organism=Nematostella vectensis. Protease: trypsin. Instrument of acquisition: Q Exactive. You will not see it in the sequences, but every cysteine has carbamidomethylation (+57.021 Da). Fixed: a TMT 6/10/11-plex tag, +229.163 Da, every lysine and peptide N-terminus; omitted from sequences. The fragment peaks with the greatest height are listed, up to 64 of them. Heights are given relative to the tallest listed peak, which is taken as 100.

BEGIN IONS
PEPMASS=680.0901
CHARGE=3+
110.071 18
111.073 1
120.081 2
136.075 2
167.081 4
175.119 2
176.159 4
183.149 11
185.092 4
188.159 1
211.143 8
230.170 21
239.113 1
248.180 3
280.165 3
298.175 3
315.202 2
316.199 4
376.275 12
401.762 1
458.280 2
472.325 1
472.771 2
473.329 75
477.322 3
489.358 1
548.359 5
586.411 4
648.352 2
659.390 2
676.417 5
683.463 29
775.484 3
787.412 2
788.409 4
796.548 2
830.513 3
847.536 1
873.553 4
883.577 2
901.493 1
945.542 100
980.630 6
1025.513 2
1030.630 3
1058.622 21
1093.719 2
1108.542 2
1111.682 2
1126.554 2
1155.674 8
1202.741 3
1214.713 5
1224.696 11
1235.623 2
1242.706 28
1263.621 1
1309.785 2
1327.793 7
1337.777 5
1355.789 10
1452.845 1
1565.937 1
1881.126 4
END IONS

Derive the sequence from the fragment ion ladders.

The precursor sits at m/z 680.0901 with charge 3+, so the neutral mass is 2037.248 Da.

From the C-terminus, the y series, with water plus one proton (19.018) as its origin:
y1 376.275: +357.257 = K(+229.16)
y2 473.329: +97.054 = P
y3 586.411: +113.082 = L/I
y4 683.463: +97.052 = P
y5 796.548: +113.085 = L/I
y6 883.577: +87.029 = S
y7 980.630: +97.053 = P
y8 1093.719: +113.089 = L/I
y10 1337.777: +244.058 = a gap that may be D + E (this step gives no order)
Last y ion to whole peptide (MH+): 700.48 = a gap that may be K(+229.16) + N, after taking off the terminal +229.16 (this step gives no order)

With a proton (1.007) as the starting point, the b ladder from the N-terminus reads:
b 830.513: +829.506 = a gap, not read here
b 945.542: +115.029 = D
b 1058.622: +113.080 = L/I
b 1155.674: +97.052 = P
b 1242.706: +87.032 = S
b 1355.789: +113.083 = L/I
b 1452.845: +97.056 = P
b 1565.937: +113.092 = L/I
From: last b ion; to: whole peptide (MH+ - H2O); difference: 454.31 = a gap that may be K(+229.16) + P (this step gives no order)

Joining the ladders at b 830.513 and y 1337.777: 129.03 = E

That gives [gap 700.48]EDLPSLPLPK; these steps do not settle the rest. Read L as L or I.

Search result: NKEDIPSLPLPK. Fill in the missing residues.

700.48 = (tmt)-NK(tmt) (calculated 700.464)
Total: 2037.244 Da calculated, 2037.248 Da from the precursor.

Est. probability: 99%
Labelled peaks: 945.542 (b4); 473.329 (y2); 683.463 (y4); 1242.706 (b7); 230.170 (tag ion); 1058.622 (b5); 376.275 (y1); 183.149 (internal IP-CO); 1224.696 (b7-H2O); 1355.789 (b8); 1155.674 (b6); 211.143 (internal IP); 1327.793 (a8); 980.630 (y7); 1214.713 (a7); 1337.777 (y10); 586.411 (y3); 185.092 (internal PS); 167.081 (internal PS-H2O); 1030.630 (a5); 830.513 (b3); 280.165 (internal IPS-H2O); 298.175 (internal IPS); 883.577 (y6); 796.548 (y5); 1093.719 (y8); 1565.937 (b10); 1452.845 (b9)